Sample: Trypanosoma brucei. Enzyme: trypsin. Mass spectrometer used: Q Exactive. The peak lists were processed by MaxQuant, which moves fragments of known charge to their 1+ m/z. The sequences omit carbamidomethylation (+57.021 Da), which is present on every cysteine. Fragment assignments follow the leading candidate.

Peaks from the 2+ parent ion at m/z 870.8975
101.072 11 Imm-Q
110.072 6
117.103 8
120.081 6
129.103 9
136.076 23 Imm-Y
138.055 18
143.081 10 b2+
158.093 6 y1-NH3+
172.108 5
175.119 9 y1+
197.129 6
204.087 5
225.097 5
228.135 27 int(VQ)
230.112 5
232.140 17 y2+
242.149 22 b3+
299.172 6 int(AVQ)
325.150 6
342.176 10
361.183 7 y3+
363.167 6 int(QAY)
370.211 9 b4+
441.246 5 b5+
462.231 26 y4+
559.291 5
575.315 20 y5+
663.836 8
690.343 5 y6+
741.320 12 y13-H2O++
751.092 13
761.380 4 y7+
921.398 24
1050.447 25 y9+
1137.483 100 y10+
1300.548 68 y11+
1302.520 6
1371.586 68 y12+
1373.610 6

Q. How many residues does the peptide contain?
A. Residue count: 16.

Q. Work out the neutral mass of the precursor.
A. In daltons, 1739.780, from (m/z − 1.00728) × 2.

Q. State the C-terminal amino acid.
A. The residue is arginine (R).

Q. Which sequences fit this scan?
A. AAVQAYSECADLTEGR
How sure: 0.99

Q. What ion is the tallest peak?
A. The peak at m/z 1137.483 is assigned to y10+, which represents the last 10 residues (SECADLTEGR), charge 1+.

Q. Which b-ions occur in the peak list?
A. b2, b3, b4 and b5.

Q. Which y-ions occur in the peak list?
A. y1, y2, y3, y4, y5, y6, y7, y9, y10, y11 and y12.